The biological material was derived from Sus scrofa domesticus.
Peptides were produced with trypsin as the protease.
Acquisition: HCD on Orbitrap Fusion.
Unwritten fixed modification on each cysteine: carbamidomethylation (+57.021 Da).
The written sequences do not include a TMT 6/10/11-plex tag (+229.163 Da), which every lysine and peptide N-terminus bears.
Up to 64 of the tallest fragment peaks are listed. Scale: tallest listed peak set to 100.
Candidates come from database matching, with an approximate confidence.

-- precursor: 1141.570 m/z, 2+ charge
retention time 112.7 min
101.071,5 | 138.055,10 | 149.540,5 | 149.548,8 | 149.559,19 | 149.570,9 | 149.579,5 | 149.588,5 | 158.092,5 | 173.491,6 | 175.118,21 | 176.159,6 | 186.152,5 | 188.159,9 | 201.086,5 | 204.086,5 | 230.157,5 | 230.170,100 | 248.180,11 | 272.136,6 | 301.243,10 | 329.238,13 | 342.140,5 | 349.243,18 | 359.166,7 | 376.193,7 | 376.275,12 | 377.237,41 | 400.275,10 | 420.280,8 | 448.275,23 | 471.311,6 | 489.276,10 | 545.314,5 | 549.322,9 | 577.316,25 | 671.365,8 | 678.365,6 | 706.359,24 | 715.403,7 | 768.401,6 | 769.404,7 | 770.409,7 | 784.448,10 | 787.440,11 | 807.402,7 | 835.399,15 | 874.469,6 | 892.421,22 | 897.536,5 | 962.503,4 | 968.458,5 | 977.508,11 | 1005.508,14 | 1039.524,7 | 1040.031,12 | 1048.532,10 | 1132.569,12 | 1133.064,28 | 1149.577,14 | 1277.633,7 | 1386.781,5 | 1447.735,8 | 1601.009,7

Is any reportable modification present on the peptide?
No, none.

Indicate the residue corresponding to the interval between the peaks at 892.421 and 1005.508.
The interval measures 113.087 and matches leucine or isoleucine (L/I), residue mass 113.084.

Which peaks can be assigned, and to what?
175.118 y1 | 376.193 y3 | 489.276 y4 | 787.440 y7 | 874.469 y8 | 1048.532 y10 | 1149.577 y11 | 1277.633 y12 | 1447.735 y14 | 377.237 b1 | 448.275 b2 | 577.316 b3 | 706.359 b4 | 835.399 b5 | 892.421 b6 | 1005.508 b7 | 158.092 y1-NH3 | 272.136 y2-NH3 | 359.166 y3-NH3 | 770.409 y7-NH3 | 349.243 a1 | 420.280 a2 | 549.322 a3 | 678.365 a4 | 807.402 a5 | 977.508 a7 | 1132.569 precursor-H2O 2+ | 1133.064 precursor-NH3 2+ | 201.086 int AE | 101.071 immonium Q | 230.170 whole tag

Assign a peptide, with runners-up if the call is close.
#1 FAEEEGLQTSSSGLQLSNR 0.90

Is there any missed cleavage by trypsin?
Zero missed sites.